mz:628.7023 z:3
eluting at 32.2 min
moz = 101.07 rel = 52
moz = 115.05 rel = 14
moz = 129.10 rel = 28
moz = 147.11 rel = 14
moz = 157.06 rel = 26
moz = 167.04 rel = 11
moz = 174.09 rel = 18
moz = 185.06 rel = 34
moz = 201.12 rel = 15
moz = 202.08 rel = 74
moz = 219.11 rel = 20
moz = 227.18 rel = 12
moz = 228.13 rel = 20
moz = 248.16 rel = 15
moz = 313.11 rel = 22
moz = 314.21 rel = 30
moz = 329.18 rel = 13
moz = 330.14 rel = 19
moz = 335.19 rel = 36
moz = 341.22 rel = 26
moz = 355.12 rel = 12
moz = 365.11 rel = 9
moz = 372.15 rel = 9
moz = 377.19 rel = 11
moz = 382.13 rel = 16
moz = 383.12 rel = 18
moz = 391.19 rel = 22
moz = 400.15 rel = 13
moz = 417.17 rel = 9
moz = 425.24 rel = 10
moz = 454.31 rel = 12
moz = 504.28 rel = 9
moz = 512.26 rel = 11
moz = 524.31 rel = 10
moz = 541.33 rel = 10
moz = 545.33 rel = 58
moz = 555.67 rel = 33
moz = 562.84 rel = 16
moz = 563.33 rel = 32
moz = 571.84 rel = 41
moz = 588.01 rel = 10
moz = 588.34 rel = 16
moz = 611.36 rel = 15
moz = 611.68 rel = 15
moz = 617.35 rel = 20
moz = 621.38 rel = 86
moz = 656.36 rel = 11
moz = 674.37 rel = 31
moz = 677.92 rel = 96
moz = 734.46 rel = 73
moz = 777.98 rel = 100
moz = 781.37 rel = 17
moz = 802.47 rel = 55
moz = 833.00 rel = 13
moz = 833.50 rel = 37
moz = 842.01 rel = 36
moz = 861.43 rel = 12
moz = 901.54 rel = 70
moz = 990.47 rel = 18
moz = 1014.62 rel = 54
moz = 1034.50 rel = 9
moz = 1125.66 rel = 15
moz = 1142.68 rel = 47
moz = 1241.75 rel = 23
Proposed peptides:
* SNQSLLVQIVKEPISTK [0.99]
Modifications: none | Mass error: +6.5 ppm | Matched intensity: 78% | Bond coverage: 14 of 16 | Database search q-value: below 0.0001 | From protein: Ribonuclease, Rne/Rng family (Celly_1029, F0RE96) | Location: 118-134 | Organism: Cellulophaga lytica | Precursor neutral mass: 1883.085 Da
Fragment ions:
moz = 101.07 rel = 52 assignment = immonium Q
moz = 115.05 rel = 14 assignment = n/a
moz = 129.10 rel = 28 assignment = y1-H2O
moz = 147.11 rel = 14 assignment = y1
moz = 157.06 rel = 26 assignment = n/a
moz = 167.04 rel = 11 assignment = n/a
moz = 174.09 rel = 18 assignment = a2
moz = 185.06 rel = 34 assignment = b2-NH3
moz = 201.12 rel = 15 assignment = internal SL
moz = 202.08 rel = 74 assignment = b2
moz = 219.11 rel = 20 assignment = n/a
moz = 227.18 rel = 12 assignment = internal LL
moz = 228.13 rel = 20 assignment = internal VQ
moz = 248.16 rel = 15 assignment = y2
moz = 313.11 rel = 22 assignment = b3-NH3
moz = 314.21 rel = 30 assignment = internal SLL
moz = 329.18 rel = 13 assignment = internal QSL
moz = 330.14 rel = 19 assignment = b3
moz = 335.19 rel = 36 assignment = y3
moz = 341.22 rel = 26 assignment = internal LVQ
moz = 355.12 rel = 12 assignment = n/a
moz = 365.11 rel = 9 assignment = n/a
moz = 372.15 rel = 9 assignment = n/a
moz = 377.19 rel = 11 assignment = n/a
moz = 382.13 rel = 16 assignment = n/a
moz = 383.12 rel = 18 assignment = n/a
moz = 391.19 rel = 22 assignment = n/a
moz = 400.15 rel = 13 assignment = b4-NH3
moz = 417.17 rel = 9 assignment = b4
moz = 425.24 rel = 10 assignment = n/a
moz = 454.31 rel = 12 assignment = internal LLVQ
moz = 504.28 rel = 9 assignment = n/a
moz = 512.26 rel = 11 assignment = n/a
moz = 524.31 rel = 10 assignment = n/a
moz = 541.33 rel = 10 assignment = n/a
moz = 545.33 rel = 58 assignment = y5
moz = 555.67 rel = 33 assignment = n/a
moz = 562.84 rel = 16 assignment = y10-H2O++
moz = 563.33 rel = 32 assignment = y10-NH3++
moz = 571.84 rel = 41 assignment = y10++
moz = 588.01 rel = 10 assignment = n/a
moz = 588.34 rel = 16 assignment = n/a
moz = 611.36 rel = 15 assignment = n/a
moz = 611.68 rel = 15 assignment = n/a
moz = 617.35 rel = 20 assignment = n/a
moz = 621.38 rel = 86 assignment = y11++
moz = 656.36 rel = 11 assignment = y6-H2O
moz = 674.37 rel = 31 assignment = y6
moz = 677.92 rel = 96 assignment = y12++
moz = 734.46 rel = 73 assignment = y13++
moz = 777.98 rel = 100 assignment = y14++
moz = 781.37 rel = 17 assignment = n/a
moz = 802.47 rel = 55 assignment = y7
moz = 833.00 rel = 13 assignment = y15-H2O++
moz = 833.50 rel = 37 assignment = y15-NH3++
moz = 842.01 rel = 36 assignment = y15++
moz = 861.43 rel = 12 assignment = n/a
moz = 901.54 rel = 70 assignment = y8
moz = 990.47 rel = 18 assignment = n/a
moz = 1014.62 rel = 54 assignment = y9
moz = 1034.50 rel = 9 assignment = n/a
moz = 1125.66 rel = 15 assignment = y10-NH3
moz = 1142.68 rel = 47 assignment = y10
moz = 1241.75 rel = 23 assignment = y11

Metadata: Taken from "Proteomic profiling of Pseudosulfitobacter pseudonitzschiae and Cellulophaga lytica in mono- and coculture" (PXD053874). Organisms in this study: Cellulophaga lytica and Pseudosulfitobacter pseudonitzschiae. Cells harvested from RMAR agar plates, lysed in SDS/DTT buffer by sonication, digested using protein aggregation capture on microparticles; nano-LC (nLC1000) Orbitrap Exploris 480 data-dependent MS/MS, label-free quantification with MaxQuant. The peptides come from proteins digested with trypsin. Mass spectrometer Orbitrap Exploris 480, fragmentation HCD.